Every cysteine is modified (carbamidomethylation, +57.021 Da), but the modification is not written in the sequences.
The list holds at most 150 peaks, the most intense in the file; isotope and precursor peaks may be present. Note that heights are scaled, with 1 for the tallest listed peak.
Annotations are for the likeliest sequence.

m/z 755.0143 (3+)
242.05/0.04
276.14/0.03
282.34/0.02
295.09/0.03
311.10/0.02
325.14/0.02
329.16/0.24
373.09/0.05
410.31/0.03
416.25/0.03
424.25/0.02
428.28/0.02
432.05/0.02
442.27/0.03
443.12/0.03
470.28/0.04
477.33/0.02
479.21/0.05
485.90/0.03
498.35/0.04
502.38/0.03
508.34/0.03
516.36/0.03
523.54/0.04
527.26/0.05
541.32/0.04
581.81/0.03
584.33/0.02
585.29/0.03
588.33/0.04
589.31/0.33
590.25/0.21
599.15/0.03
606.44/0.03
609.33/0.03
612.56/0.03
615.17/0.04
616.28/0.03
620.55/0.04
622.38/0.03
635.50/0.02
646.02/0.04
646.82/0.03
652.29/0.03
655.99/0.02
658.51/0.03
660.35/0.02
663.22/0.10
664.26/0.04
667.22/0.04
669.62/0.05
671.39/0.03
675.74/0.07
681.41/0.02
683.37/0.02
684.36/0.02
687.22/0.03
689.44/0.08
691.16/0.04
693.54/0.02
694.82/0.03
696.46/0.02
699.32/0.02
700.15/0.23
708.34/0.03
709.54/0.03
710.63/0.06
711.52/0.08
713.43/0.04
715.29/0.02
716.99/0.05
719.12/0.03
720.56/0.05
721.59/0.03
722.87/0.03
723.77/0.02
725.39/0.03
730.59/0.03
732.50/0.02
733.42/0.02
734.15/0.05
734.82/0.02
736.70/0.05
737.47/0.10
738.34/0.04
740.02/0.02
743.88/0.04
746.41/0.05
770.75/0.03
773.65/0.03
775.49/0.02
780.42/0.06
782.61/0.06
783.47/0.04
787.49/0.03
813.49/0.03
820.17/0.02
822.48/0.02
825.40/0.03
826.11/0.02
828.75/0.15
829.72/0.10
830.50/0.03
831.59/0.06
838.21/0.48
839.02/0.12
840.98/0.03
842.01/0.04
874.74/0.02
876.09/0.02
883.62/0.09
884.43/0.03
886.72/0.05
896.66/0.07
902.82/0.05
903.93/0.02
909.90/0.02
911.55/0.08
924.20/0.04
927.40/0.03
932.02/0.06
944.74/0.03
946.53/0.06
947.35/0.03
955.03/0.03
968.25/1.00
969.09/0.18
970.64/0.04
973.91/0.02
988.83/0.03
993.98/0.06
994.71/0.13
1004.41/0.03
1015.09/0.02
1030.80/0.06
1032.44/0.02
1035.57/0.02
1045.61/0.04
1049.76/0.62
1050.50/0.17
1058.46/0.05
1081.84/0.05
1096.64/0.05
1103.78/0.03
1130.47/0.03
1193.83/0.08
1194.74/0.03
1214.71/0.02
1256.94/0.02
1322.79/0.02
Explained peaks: 329.16 = y2, 589.31 = y4, 700.15 = b17+++, 828.75 = b14-H2O++, 838.21 = b14++, 968.25 = b16++, 1049.76 = b17++
Top candidate: DSFLEHRPANWSSFPYYF
Confidence in the match: 0.99
Mods: none; Mass error: +1.8 ppm; Bonds covered: 3 of 17; Stretches of unproven order: D1-F14, P15-Y16

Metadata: The analysed material came from Cutibacterium granulosum DSM 20700. Proteolysis: trypsin. Acquired on Orbitrap Fusion Lumos with CID. Fragment m/z values are accurate only to about 0.5.